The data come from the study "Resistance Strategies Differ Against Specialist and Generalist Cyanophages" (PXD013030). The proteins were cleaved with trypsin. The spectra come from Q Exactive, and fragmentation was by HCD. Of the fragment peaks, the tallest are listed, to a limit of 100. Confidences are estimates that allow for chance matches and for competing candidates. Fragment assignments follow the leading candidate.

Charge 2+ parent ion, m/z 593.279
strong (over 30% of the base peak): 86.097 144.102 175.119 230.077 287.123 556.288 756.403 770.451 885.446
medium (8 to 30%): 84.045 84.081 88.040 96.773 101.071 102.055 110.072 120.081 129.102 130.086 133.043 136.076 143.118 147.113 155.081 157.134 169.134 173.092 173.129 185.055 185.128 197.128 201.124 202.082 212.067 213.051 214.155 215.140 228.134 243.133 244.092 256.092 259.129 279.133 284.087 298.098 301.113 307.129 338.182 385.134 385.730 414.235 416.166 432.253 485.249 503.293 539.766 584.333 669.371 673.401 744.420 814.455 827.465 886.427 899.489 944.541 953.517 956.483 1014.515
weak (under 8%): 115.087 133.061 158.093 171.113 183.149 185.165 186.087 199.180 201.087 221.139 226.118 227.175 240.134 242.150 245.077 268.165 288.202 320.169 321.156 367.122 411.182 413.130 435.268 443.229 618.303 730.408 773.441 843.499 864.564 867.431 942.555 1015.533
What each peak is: {"y1": 175.119, "y2": 338.182, "y3": 485.249, "y4": 556.288, "y5": 669.371, "y6": 756.403, "y7": 885.446, "y7++": 443.229, "y8": 956.483, "b2": 230.077, "b3": 301.113, "y1-NH3": 158.093, "y2-H2O": 320.169, "y2-NH3": 321.156, "y7-H2O": 867.431, "b2-H2O": 212.067, "b2-NH3": 213.051, "b3-NH3": 284.087, "b4-NH3": 413.130, "a1": 88.040, "a2": 202.082, "imm. E-H2O": 84.045, "imm. L/I": 86.097, "imm. E": 102.055, "imm. F": 120.081, "imm. Y": 136.076}
Rank 1: DNAESIAFYR 0.99
Modified residues: none; Formula: C52H76N14O18; Intensity explained: 40%; Neutral mass: 1184.543 Da